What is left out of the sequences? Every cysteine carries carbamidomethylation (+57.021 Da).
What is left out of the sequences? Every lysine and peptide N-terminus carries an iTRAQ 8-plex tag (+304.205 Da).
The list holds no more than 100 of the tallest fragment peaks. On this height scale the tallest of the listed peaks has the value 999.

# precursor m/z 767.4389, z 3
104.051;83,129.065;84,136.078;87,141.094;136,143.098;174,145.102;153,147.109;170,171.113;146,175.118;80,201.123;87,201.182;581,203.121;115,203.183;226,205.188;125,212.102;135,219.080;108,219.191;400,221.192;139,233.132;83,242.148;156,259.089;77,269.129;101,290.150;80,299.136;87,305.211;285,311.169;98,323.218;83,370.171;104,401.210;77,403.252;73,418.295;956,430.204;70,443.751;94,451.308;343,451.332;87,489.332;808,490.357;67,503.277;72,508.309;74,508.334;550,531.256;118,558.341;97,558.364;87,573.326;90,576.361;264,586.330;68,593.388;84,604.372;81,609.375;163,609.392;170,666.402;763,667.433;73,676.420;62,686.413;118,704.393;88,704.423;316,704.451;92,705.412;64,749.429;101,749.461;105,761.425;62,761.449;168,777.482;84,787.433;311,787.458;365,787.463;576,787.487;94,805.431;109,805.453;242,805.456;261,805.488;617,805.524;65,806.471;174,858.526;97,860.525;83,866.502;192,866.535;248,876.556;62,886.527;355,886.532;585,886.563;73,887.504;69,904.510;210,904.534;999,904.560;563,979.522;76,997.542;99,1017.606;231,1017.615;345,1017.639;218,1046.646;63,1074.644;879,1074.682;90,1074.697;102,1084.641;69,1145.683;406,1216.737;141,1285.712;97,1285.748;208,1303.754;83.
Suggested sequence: LASQTVLGAASMVTGTGK (near certain)
Calculated monoisotopic mass: 2299.3031 Da | Precursor mass error: -3.6 ppm | Matched intensity: 52% | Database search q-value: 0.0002 | Protein match: Pyrroline-5-carboxylate reductase (Ahy_A06g026881, A0A445CM34) | Precursor neutral mass: 2299.295 Da | Order not shown by the fragments: V13-T14, G17-K18
Peak assignments: y2 at 508.334 | y3 at 609.392 | y4 at 666.402 | y6 at 866.535 | b1 at 418.295 | b2 at 489.332 | b3 at 576.361 | b4 at 704.423 | b5 at 805.488 | b6 at 904.534 | b7 at 1017.615 | b8 at 1074.644 | b9 at 1145.683 | b10 at 1216.737 | b11 at 1303.754 | y5-H2O at 749.461 | b3-H2O at 558.364 | b4-H2O at 686.413 | b5-H2O at 787.463 | b6-H2O at 886.532 | b6-NH3 at 887.504 | b11-H2O at 1285.748 | a8 at 1046.646 | precursor-H2O+++ at 761.449 | int GA at 129.065 | int LG at 171.113 | int TV at 201.123 | int SM at 219.080 | int LGA at 242.148 | M immonium at 104.051 | whole tag at 305.211

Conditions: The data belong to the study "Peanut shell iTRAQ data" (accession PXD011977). Species sampled: Arachis hypogaea. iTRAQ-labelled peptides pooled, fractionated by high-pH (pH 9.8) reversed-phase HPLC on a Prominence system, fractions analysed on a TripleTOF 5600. Sample details: run type: fraction series; material: shell; extract: high-pH reversed-phase peptide fraction; itraq channels: mixed treatment conditions. The peptides result from digestion with trypsin. The measurements were made on TripleTOF 5600.